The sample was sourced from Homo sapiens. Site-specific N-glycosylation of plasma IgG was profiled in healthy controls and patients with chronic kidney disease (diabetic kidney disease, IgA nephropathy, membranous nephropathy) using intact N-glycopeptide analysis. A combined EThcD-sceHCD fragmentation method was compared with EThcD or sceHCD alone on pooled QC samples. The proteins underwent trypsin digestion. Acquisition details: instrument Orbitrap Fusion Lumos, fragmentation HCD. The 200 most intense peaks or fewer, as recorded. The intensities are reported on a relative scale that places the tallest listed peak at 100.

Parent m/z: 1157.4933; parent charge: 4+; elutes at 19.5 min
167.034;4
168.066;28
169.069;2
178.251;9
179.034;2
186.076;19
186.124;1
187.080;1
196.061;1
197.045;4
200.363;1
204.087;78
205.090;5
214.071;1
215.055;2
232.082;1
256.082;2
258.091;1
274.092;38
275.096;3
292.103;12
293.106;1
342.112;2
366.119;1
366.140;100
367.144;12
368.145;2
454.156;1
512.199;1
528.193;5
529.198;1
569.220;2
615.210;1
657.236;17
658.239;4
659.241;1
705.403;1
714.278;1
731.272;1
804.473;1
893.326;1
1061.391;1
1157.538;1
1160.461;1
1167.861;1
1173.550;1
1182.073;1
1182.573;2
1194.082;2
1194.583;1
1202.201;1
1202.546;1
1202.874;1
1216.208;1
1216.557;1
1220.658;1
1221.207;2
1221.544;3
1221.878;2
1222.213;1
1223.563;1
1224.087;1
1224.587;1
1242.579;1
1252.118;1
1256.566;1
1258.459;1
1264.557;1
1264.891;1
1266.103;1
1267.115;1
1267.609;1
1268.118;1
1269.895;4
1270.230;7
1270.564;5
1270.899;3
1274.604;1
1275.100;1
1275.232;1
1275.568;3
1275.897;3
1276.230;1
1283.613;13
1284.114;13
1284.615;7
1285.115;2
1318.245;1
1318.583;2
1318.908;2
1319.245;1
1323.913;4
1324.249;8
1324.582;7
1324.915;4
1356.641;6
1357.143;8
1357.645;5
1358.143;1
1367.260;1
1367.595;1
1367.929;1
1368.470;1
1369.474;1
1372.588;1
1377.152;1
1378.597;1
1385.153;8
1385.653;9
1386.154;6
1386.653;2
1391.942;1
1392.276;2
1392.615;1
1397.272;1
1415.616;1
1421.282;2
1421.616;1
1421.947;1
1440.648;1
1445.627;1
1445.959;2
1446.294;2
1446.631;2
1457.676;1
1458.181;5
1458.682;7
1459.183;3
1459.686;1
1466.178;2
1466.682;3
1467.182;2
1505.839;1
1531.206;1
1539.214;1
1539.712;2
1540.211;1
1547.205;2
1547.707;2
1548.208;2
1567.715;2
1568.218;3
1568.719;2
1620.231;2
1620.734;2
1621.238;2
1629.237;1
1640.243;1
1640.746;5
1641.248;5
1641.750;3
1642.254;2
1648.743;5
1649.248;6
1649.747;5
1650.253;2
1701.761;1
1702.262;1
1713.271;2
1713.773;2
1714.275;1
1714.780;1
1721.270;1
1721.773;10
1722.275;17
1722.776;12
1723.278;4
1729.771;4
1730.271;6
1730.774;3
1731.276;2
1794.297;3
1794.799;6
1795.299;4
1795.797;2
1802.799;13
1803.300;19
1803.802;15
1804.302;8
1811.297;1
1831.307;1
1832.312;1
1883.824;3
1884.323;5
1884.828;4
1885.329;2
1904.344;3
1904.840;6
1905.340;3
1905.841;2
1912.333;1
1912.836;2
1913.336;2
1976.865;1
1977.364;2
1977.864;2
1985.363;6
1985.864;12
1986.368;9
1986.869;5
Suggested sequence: LAGKPTHVN(HexNAc5Hex5Fuc1NeuAc1)VSVVM(ox)AEVDGTC(cam)Y with an M+1 precursor
Est. probability: 90%
Competing matches: -
Chemical formula: C188H305N33O96S2; From protein: Isoform 1 of Immunoglobulin heavy constant alpha 1 (IGHA1, P01876-1); Position in protein: 332-353; Measured neutral mass: 4625.944 Da (M+1 peak); Order not shown by the fragments: L1-V8, V10-V12, V13-E16, D18-T20, C21-Y22
Peak labels: 168.066 HexNAc-2H2O | 169.069 HexNAc-2H2O isotope | 186.076 HexNAc-H2O | 186.124 int GK | 187.080 HexNAc-H2O isotope | 204.087 HexNAc | 205.090 HexNAc isotope | 274.092 NeuAc-H2O | 275.096 NeuAc-H2O isotope | 292.103 NeuAc | 293.106 NeuAc isotope | 342.112 y2 | 366.140 HexHexNAc | 367.144 HexHexNAc isotope | 368.145 HexHexNAc 2nd isotope | 512.199 HexHexNAcFuc | 528.193 Hex2HexNAc | 529.198 Hex2HexNAc isotope | 615.210 y5 | 657.236 HexHexNAcNeuAc | 658.239 HexHexNAcNeuAc isotope | 659.241 HexHexNAcNeuAc 2nd isotope | 714.278 y6 | 804.473 b8 | 1160.461 y10 | 1182.073 Y0++ | 1182.573 Y0++ isotope | 1283.613 Y1++ | 1284.114 Y1++ isotope | 1284.615 Y1++ 2nd isotope | 1285.115 Y1++ 3rd isotope | 1356.641 Y1+Fuc++ | 1357.143 Y1+Fuc++ isotope | 1357.645 Y1+Fuc++ 2nd isotope | 1358.143 Y1+Fuc++ 3rd isotope | 1385.153 Y2++ | 1385.653 Y2++ isotope | 1386.154 Y2++ 2nd isotope | 1386.653 Y2++ 3rd isotope | 1445.627 y13 | 1446.631 y13 isotope | 1458.181 Y2+Fuc++ | 1458.682 Y2+Fuc++ isotope | 1459.183 Y2+Fuc++ 2nd isotope | 1459.686 Y2+Fuc++ 3rd isotope | 1466.178 Y3++ | 1466.682 Y3++ isotope | 1467.182 Y3++ 2nd isotope | 1547.205 Y4++ | 1547.707 Y4++ isotope | 1548.208 Y4++ 2nd isotope | 1640.746 y15-H2O | 1641.750 y15-H2O isotope | 1976.865 y18-NH3 | 1977.864 y18-NH3 isotope